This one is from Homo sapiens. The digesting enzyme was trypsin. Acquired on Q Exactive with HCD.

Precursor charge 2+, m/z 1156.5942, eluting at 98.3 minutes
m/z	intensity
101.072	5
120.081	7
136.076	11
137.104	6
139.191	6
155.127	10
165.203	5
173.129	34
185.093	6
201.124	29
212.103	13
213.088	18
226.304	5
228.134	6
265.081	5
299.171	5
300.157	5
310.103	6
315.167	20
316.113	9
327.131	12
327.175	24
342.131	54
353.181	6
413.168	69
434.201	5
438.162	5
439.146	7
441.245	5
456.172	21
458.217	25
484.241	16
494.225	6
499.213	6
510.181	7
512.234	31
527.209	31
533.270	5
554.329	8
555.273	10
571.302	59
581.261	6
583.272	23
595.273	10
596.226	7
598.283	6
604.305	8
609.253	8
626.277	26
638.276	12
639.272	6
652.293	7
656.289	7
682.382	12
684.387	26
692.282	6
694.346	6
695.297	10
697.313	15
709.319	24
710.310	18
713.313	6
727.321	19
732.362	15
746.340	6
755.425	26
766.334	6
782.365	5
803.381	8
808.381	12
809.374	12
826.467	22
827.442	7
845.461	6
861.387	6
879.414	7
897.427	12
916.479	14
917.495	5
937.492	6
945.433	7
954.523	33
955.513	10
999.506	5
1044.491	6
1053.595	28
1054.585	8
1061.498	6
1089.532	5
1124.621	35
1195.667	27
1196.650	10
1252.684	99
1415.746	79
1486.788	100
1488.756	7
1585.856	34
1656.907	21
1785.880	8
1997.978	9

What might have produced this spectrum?
SINPDEAVAYGAAVQAAILMGDK(+8) (confidence 99%)

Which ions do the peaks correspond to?
* 1486.788 = y15
* 1252.684 = y13
* 1415.746 = y14
* 413.168 = internal-PDEA
* 571.302 = y5
* 342.131 = internal-PDE
* 1124.621 = y11
* 173.129 = a2
* 1585.856 = y16
* 954.523 = y9
* 512.234 = internal-PDEAV
* 201.124 = b2
* 1053.595 = y10
* 1195.667 = y12
* 684.387 = y6
* 755.425 = y7
* 458.217 = y4
* 327.175 = y3
* 709.319 = b7-H2O
* 583.272 = internal-PDEAVA
* 826.467 = y8
* 1656.907 = y17
* 456.172 = internal-NPDE
* 315.167 = b3
* 727.321 = b7
* 213.088 = internal-PD
* 710.310 = b7-NH3
* 212.103 = internal-NP
* 808.381 = b8-H2O
* 897.427 = b9
* 327.131 = internal-NPD
* 809.374 = b8-NH3
* 638.276 = b6-H2O
* 136.076 = imm. Y
* 155.127 = y1
* 316.113 = internal-DEA
* 879.414 = b9-H2O
* 656.289 = b6
* 639.272 = b6-NH3
* 228.134 = internal-IN
* 185.093 = internal-PD-CO
* 937.492 = y9-NH3
* 300.157 = internal-EAV
* 999.506 = y20(2+)
* 299.171 = internal-AVQ
* 101.072 = imm. Q

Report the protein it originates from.
Heat shock 70 kDa protein 1-like (HSPA1L, P34931), residues 364 to 386; it is shared, with other genes numbering 1.

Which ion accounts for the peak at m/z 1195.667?
It is y12 at m/z 1195.667: the last 12 residues (AAVQAAILMGDK), charge 1+.